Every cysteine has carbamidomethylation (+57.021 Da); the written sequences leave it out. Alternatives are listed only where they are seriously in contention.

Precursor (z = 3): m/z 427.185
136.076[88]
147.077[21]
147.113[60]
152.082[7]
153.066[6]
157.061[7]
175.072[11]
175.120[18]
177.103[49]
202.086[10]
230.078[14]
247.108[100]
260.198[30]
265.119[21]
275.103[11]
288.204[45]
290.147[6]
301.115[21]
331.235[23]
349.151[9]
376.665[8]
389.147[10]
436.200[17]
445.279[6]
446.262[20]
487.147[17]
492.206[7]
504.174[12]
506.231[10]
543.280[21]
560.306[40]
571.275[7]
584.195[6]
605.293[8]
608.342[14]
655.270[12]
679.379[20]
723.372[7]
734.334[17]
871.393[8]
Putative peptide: GFGM[Oxidation]HEDSDLR, probability 99%
PTMs: oxidation on M4
Calculated mass: 1278.5299 Da
Explained intensity: 20%
Cleavages seen: 5 of 10
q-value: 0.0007
Precursor neutral mass: 1278.533 Da
Order taken from the database: G1-M4, D7-D9
Peaks accounted for: 175.12 y1; 177.10 a2; 288.20 y2; 436.20 y7^2; 605.29 y5; 734.33 y6; 871.39 y7
Looks chimeric with: SSAYNALK (2+, m/z 427.23): 147.11 y1; 175.07 b2; 260.20 y2; 331.24 y3; 445.28 y4; 608.34 y5; 679.38 y6

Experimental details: The origin of the sample is Bombyx mori. Sample conditions: material: whole animal; time: pupa, day 3 post-pupation; stage: pupa. The proteins were cleaved with trypsin. Fragment spectra were generated by HCD and measured on Orbitrap Exploris 480.